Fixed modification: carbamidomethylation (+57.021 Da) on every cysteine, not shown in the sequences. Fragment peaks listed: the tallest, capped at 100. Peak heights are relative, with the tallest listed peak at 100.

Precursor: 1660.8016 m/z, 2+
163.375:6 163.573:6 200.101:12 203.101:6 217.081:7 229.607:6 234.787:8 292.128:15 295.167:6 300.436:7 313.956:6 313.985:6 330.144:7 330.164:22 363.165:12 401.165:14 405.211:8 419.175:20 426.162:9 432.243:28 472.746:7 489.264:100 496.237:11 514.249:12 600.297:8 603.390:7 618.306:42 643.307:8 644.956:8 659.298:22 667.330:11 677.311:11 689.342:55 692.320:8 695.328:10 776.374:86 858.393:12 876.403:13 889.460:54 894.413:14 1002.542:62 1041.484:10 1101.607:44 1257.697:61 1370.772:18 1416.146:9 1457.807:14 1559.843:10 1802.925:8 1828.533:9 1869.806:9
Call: TTSELYQAFYDAQEDTSIGVVLLSAEGPSTK
Match confidence: 0.99
PTMs: none; Elemental formula: C146H226N34O54; Calculated mass: 3319.5984 Da; Precursor mass error: -2.9 ppm; Source protein: 1,4-dihydroxy-2-naphthoyl-CoA synthase (menB, A5FG70); Location: 38-68; Organism: Flavobacterium johnsoniae; Measured neutral mass: 3319.589 Da
Assignments: QA internal = 200.10, b2 = 203.10, SE internal = 217.08, YQ internal = 292.13, SEL internal = 330.16, YQA internal = 363.17, b4-H2O = 401.17, LYQ internal = 405.21, b4 = 419.18, FYD internal = 426.16, y4 = 432.24, y5 = 489.26, b5-H2O = 514.25, y6-H2O = 600.30, y6 = 618.31, b6-H2O = 677.31, y7 = 689.34, y8 = 776.37, b8-H2O = 876.40, y9 = 889.46, b8 = 894.41, y10 = 1002.54, b9 = 1041.48, y11 = 1101.61, y13 = 1257.70, y14 = 1370.77, y15 = 1457.81, y18 = 1802.93

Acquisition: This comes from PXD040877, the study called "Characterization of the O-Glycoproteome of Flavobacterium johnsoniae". The biological source of the sample is Flavobacterium johnsoniae UW101. Sample conditions: strain: UW101; material: soluble fraction; extract: SDS-PAGE gel bands, trypsin digest. Digestion of the proteins employed trypsin. MS/MS acquired on Orbitrap Fusion Lumos.